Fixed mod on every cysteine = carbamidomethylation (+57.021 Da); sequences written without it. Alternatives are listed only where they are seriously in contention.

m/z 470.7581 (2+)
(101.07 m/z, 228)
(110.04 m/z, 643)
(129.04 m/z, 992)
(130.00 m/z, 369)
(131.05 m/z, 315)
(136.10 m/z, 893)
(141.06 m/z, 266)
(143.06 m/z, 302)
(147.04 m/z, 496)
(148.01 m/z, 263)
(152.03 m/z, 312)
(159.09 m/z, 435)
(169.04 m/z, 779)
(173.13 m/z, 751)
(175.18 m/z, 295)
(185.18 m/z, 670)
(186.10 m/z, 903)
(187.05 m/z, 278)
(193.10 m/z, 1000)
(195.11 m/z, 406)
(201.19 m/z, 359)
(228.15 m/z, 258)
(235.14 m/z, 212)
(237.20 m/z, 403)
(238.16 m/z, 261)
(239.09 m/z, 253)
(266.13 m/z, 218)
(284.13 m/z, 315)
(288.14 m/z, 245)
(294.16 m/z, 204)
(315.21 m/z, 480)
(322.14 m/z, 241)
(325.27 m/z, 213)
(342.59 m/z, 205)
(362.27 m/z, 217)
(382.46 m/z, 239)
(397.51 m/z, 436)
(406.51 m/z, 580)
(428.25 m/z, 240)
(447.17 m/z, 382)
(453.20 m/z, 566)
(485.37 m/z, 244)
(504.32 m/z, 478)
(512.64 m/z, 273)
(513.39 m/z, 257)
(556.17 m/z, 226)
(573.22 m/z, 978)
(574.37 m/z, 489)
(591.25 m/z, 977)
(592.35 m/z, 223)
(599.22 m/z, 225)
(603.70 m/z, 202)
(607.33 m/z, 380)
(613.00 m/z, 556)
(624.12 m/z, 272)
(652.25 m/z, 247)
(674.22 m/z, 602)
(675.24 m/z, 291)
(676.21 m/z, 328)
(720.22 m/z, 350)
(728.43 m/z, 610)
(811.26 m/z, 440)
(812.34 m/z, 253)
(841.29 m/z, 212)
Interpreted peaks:
- 110.04: immonium H
- 129.04: y1-H2O
- 147.04: y1
- 185.18: a2
- 195.11: b2-H2O
- 266.13: y2-H2O
- 284.13: y2
- 599.22: y5
- 728.43: y6
- 841.29: y7
Proposed sequence: VLESIDHK
Conf.: good, 90%
Mods: none
Chemical formula: C41H69N11O14
Calculated monoisotopic mass: 939.5025 Da
Precursor error: -1.0 ppm
Explained intensity: 18%
Cleavages seen: 5 of 7
From protein: Probable ATP-dependent RNA helicase DHX34 (DHX34, Q14147)
Position in protein: 365-372
Protein's organism: Homo sapiens
Measured neutral mass: 939.502 Da

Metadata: The study covers Homo sapiens and Human coronavirus OC43. Recorded for this sample: strain: HEK293; material: cells. The protein sample was treated with trypsin for digestion. The measurements used Orbitrap Fusion Lumos as the mass spectrometer and HCD for fragmentation. Fragments were measured at unit resolution, so match them within 0.5 m/z.